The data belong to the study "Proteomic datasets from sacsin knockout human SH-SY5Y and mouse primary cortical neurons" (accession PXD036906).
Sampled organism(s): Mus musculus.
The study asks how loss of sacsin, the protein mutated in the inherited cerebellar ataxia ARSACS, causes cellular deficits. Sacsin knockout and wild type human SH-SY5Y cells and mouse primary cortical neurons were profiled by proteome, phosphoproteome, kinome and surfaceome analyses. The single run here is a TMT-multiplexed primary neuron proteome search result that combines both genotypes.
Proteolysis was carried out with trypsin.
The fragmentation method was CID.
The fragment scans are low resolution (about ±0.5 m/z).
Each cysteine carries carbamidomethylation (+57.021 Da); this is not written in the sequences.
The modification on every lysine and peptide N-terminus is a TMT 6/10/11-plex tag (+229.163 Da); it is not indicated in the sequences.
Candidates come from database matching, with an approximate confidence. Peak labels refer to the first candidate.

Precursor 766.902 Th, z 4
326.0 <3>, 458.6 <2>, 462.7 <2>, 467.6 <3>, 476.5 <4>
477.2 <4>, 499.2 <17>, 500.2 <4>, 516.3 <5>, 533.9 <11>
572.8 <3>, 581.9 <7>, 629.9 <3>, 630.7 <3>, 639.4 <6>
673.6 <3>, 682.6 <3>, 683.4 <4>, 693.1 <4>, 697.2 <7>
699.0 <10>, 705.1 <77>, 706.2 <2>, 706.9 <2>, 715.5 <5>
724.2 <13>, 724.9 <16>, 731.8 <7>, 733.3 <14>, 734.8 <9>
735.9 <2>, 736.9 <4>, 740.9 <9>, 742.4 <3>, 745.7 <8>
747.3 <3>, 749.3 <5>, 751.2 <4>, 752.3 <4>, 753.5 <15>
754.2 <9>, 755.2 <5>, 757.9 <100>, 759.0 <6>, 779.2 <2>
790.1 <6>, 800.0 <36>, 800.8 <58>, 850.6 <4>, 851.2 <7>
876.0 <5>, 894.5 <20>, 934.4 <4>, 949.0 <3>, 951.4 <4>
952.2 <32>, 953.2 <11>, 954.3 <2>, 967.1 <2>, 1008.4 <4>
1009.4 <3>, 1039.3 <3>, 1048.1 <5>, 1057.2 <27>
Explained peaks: 800.8 (y16++) | 533.9 (y16+++) | 894.5 (y18++ +ST) | 1008.4 (y20++ +LD) | 1057.2 (y21++ +P) | 705.1 (y21+++) | 499.2 (b3+ +VAV) | 697.2 (b5+ +PT) | 754.2 (b6+ +G) | 733.3 (b13++) | 952.2 (b8+ or y19++) | 500.2 (b3+ M+1) | 755.2 (b6+ M+1)
Proposed peptide: VAVPTGPTPLDSTPPGGGPHPLTGQEEAR (good, 90%)
PTMs: only the fixed ones; Calculated mass: 3063.5828 Da; Share of listed intensity explained: 42%; From protein: Ubiquitin carboxyl-terminal hydrolase 19 (Usp19, Q3UJD6)